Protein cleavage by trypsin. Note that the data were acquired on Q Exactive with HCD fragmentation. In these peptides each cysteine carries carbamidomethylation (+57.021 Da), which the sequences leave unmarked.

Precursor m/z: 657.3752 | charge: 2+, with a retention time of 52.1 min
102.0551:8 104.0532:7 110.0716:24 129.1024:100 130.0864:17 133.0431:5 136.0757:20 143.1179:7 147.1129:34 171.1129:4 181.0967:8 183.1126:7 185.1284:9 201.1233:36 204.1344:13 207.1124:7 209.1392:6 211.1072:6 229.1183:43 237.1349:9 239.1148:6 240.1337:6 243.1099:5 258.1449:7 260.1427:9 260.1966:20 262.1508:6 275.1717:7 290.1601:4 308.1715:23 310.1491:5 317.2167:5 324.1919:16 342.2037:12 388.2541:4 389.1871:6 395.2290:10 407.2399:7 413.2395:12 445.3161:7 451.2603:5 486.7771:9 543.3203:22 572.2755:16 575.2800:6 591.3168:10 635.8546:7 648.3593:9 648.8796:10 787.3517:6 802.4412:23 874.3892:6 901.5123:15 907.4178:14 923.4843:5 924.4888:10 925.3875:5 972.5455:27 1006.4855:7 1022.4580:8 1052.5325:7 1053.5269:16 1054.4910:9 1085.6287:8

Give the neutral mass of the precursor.
It is 1312.736 Da, since (m/z − 1.00728) × 2 gives that value.

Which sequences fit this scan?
{"EVIAVNQDKLGK": 0.99}

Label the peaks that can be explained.
y(1)-H2O+ = 129.1024 | b(2)+ = 229.1183 | a(2)+ = 201.1233 | y(1)+ = 147.1129 | y(9)+ = 972.5455 | y(7)+ = 802.4412 | y(10)++ = 543.3203 | y(1)-NH3+ = 130.0864 | b(3)-H2O+ = 324.1919 | y(8)+ = 901.5123 | y(2)+ = 204.1344 | b(3)+ = 342.2037 | b(4)+ = 413.2395 | b(4)-H2O+ = 395.2290 | y(9)++ = 486.7771 | internal IA = 185.1284 | y(10)+ = 1085.6287 | a(1)+ = 102.0551 | y(4)+ = 445.3161 | internal AV-CO = 143.1179 | b(2)-H2O+ = 211.1072 | y(8)++ = 451.2603 | y(3)+ = 317.2167 | internal NQ = 243.1099 | internal AV = 171.1129

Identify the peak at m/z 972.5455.
You are looking at y(9)+ at m/z 972.5455, which corresponds to the last 9 residues (AVNQDKLGK), charge 1+.

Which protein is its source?
Alpha-galactosidase (NEMVEDRAFT_v1g170108, A7SFR2), residues 305 to 316.

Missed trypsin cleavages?
The number of missed sites is 1: after K9.